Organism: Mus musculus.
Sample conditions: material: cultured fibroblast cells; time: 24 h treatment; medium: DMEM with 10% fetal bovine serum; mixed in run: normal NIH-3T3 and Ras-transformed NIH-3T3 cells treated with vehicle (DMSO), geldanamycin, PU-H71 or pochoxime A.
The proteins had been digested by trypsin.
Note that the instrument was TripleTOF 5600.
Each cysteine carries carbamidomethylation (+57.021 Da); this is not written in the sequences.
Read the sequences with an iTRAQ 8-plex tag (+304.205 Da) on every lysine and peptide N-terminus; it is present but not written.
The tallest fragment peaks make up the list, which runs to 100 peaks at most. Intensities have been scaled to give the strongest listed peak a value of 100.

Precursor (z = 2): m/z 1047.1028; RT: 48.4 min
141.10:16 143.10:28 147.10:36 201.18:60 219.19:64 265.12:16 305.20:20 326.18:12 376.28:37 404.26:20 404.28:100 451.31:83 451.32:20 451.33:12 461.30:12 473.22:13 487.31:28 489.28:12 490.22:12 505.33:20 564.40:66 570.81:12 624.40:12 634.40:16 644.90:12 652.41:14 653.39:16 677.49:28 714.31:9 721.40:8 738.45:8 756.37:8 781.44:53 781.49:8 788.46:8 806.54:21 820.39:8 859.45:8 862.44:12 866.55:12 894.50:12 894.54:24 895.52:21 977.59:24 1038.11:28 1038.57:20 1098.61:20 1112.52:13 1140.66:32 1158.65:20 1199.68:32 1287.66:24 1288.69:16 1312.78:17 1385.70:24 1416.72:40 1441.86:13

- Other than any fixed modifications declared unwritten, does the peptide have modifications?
  Modifications to report: none.

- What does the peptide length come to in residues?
  Number of residues: 12.

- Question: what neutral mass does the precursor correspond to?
  2092.191 Da [(m/z − 1.00728) × 2].

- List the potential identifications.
  VTFELTYEELLK
Probability correct: 99%
Other possibilities: none found

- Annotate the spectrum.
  {"internal TY": 265.12, "a1": 376.28, "b1": 404.28, "y1": 451.32, "b2": 505.33, "y2": 564.40, "a3": 624.40, "y3": 677.49, "y9^2": 721.40, "b4": 781.44, "y4": 806.54, "parent-18^2": 1038.11, "parent-17^2": 1038.57, "y6": 1098.61, "b7": 1158.65, "y7": 1199.68, "b8": 1287.66, "y8": 1312.78, "b9": 1416.72}

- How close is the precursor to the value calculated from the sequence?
  The calculated m/z equals 1047.1031; accordingly, the error equals -0.3 ppm.

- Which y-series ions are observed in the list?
  y1, y2, y3, y4, y6, y7, y8 and y9.

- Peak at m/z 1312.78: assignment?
  Ion: y8. m/z: 1312.78. Corresponds to the last 8 residues (LTYEELLK), charge 1+.